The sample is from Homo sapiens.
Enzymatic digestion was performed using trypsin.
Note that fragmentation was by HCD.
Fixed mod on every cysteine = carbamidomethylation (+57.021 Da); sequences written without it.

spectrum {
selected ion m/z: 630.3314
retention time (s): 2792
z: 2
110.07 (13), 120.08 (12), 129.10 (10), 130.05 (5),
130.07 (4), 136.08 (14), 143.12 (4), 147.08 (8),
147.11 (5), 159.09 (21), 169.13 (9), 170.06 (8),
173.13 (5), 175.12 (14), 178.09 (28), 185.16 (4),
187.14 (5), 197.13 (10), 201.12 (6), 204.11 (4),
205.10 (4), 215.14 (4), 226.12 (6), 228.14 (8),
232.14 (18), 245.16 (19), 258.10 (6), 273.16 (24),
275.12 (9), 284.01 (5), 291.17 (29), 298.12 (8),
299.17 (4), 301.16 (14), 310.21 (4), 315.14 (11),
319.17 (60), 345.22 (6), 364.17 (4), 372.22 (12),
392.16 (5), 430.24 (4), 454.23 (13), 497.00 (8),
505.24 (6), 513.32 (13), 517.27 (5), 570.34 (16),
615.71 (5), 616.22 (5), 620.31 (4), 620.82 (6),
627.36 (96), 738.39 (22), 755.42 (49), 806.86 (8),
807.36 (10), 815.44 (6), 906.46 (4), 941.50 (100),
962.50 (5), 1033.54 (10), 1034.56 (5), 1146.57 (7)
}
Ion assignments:
y1: 175.12
y2: 232.14
y3: 345.22
y5: 513.32
y6: 570.34
y7: 627.36
y8: 755.42
y9: 941.50
b2: 319.17
b3: 505.24
y8-NH3: 738.39
b2-H2O: 301.16
a2: 291.17
GPA internal: 226.12
WQ internal: 315.14
immonium Y: 136.08
immonium W: 159.09
Rank 1: (ac)-LYWQGGPALGR
Certainty: 99%
Runners-up: none close
Modifications: acetylation on the N-terminus | Calculated mass: 1258.6459 Da | Protein: CD70 antigen (CD70, P32970) | Protein positions: 73-83 | Precursor neutral mass: 1258.648 Da | Order not shown by the fragments: L1-Y2, P7-A8